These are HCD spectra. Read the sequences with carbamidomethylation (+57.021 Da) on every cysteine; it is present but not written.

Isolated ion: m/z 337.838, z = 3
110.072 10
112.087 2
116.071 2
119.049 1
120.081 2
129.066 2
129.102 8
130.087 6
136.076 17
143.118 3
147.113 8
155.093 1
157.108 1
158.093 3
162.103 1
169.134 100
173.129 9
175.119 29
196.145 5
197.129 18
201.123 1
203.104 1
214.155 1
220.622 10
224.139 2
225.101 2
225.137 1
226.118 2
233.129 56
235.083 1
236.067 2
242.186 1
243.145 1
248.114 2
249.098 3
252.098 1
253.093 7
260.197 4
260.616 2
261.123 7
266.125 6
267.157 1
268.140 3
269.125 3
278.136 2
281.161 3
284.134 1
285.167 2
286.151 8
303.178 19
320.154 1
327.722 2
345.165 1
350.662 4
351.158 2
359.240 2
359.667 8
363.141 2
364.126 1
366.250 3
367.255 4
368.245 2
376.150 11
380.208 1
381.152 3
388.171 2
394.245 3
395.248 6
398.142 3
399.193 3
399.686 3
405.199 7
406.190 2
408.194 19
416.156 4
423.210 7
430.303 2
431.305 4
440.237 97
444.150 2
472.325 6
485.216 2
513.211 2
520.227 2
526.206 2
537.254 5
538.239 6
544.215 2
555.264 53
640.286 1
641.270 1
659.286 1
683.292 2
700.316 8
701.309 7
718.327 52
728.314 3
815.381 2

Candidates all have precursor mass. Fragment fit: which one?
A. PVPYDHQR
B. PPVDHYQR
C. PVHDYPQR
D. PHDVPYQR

A fits best. Matches (b and y ions) = 11 for A, 4 for B, 5 for C and 2 for D.

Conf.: confident
Labelled peaks:
mz,ion
110.07,Imm-H
112.09,Imm-R-NH3
136.08,Imm-Y
157.11,y1-H2O
158.09,y1-NH3
169.13,a2
175.12,y1
197.13,b2
220.62,y3(2+)
225.10,DH-CO internal
233.13,PY-CO internal
253.09,DH internal
261.12,PY internal
266.13,HQ internal
278.14,y4(2+)
285.17,y2-H2O
286.15,y2-NH3
303.18,y2
350.66,y5-H2O(2+)
351.16,y5-NH3(2+)
359.67,y5(2+)
376.15,PYD internal
381.15,DHQ internal
399.19,y6-H2O(2+)
408.19,y6(2+)
416.16,YDH internal
423.21,y3-NH3
440.24,y3
513.21,PYDH internal
537.25,y4-H2O
538.24,y4-NH3
544.22,YDHQ internal
555.26,y4
641.27,PYDHQ internal
700.32,y5-H2O
718.33,y5
815.38,y6